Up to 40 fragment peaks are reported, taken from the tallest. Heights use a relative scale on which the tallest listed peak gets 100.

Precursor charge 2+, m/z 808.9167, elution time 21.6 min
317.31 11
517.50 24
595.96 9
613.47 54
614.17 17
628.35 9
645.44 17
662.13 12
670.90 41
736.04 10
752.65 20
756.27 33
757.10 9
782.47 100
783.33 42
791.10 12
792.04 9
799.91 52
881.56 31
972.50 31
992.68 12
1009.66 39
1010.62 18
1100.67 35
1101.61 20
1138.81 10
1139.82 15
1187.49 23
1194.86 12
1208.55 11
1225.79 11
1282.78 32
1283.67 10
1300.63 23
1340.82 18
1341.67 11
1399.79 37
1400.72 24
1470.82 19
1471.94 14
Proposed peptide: IYDSEQVHQSIVAK
ID confidence: 99%
Could also be: none in contention
Modified residues: none
Chemical formula: C71H113N19O24
Precursor error: -1.1 ppm
Intensity explained: 82%
Backbone bonds with an ion: 13 of 13
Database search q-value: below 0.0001
Species: Eubacterium limosum
Identified fragments: 317.31 y3+, 517.50 y5+, 645.44 y6+, 782.47 y7+, 881.56 y8+, 1009.66 y9+, 1138.81 y10+, 1225.79 y11+, 613.47 y11++, 1340.82 y12+, 670.90 y12++, 752.65 y13++, 972.50 b8+, 1100.67 b9+, 1187.49 b10+, 1300.63 b11+, 1399.79 b12+, 1470.82 b13+, 736.04 b13++, 628.35 y6-NH3+, 992.68 y9-NH3+, 662.13 y12-H2O++, 799.91 prec-H2O++, 783.33 y7+ M+1, 1010.62 y9+ M+1, 1101.61 b9+ M+1, 1341.67 y12+ M+1, 1400.72 b12+ M+1, 1471.94 b13+ M+1

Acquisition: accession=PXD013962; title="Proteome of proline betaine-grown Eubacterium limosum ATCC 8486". The sample is from Eubacterium limosum. Sample details: strain: ATCC 8486; material: cells; medium: defined medium with 50 mM proline betaine; treatment: growth substrate proline betaine. Proteolysis: trypsin. What were the spectra measured on? Orbitrap Fusion. Expect fragment mass errors of up to 0.5 m/z.